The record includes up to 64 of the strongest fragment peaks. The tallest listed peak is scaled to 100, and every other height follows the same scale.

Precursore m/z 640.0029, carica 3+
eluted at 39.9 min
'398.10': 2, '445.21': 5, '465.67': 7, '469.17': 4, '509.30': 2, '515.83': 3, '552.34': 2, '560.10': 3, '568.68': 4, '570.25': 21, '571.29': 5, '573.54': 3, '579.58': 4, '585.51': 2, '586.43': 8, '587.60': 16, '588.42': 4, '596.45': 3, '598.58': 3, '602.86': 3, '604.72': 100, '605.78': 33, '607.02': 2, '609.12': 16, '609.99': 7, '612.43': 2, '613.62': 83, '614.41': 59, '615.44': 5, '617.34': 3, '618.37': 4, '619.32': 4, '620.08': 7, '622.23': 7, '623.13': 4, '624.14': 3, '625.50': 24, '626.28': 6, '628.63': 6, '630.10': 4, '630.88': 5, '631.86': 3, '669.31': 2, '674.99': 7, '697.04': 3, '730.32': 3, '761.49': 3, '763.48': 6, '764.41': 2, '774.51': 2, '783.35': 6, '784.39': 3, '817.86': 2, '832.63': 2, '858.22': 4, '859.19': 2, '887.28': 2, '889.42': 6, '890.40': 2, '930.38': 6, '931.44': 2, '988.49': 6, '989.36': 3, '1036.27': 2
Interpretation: (cam)-GRVVYEAGVFNVTAGHGK, 0.60
Annotation: y6 570.25, y7 669.31, y8 783.35, y9 930.38, y9^2 465.67, b8 889.42, b9 988.49, b11^2 625.50, y6 13C 571.29, y8 13C 784.39, b8 13C 890.40, y9 13C 931.44, b9 13C 989.36

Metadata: Sample conditions: material: liver. Proteins were cut into peptides with trypsin. Fragmentation type: CID. Fragment masses are of low resolution, good to about 0.5 m/z.